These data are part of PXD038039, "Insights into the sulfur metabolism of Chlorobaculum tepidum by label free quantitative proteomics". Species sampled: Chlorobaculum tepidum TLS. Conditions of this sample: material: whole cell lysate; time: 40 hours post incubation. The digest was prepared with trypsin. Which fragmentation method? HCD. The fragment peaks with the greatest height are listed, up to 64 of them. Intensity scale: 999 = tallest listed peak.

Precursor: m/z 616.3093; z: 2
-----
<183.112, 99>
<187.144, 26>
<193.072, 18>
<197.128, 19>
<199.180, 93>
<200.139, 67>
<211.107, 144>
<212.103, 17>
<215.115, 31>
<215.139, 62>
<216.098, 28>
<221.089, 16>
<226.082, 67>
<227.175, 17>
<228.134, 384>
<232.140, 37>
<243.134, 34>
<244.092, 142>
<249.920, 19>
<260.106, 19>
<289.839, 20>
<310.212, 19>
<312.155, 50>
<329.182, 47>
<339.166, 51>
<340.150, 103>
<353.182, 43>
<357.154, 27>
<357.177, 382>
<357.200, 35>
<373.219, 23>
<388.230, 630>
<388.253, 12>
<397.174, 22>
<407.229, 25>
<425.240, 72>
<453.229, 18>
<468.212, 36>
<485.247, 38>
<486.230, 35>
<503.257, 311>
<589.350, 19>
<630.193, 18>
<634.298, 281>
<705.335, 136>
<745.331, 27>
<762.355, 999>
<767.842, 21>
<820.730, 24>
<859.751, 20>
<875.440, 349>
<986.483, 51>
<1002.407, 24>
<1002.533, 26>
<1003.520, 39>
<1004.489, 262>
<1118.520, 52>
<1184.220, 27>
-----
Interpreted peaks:
y2 +GR	232.140
y4 +GV	388.230
y5 +N[Deamidated]	503.257
y6 +M	634.298
y7 +A	705.335
y8 +G	762.355
y9 +L	875.440
y10 +E	1004.489
y11 +N	1118.520
b2 +LN	228.134
b3 +E	357.177
y2-NH3	215.115
y5-NH3	486.230
y8-NH3	745.331
b2-NH3	211.107
b3-H2O	339.166
b3-NH3	340.150
b4-NH3	453.229
a2	200.139
a3	329.182
internal EL-CO	215.139
internal NE-CO	216.098
internal NE-H2O	226.082
internal EL	243.134
internal NE	244.092
internal GAM	260.106
Likeliest peptide: LNELGAMN[Deamidated]GVGR
Match probability: 0.99
Modified residues: deamidation on N8; Formula: C50H86N16O18S; Share of listed intensity explained: 82%; Backbone bonds with an ion: 9 of 11; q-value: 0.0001; Organism: Chlorobaculum tepidum; Measured neutral mass: 1230.604 Da; Residues whose order the peaks leave open: G9-V10, G11-R12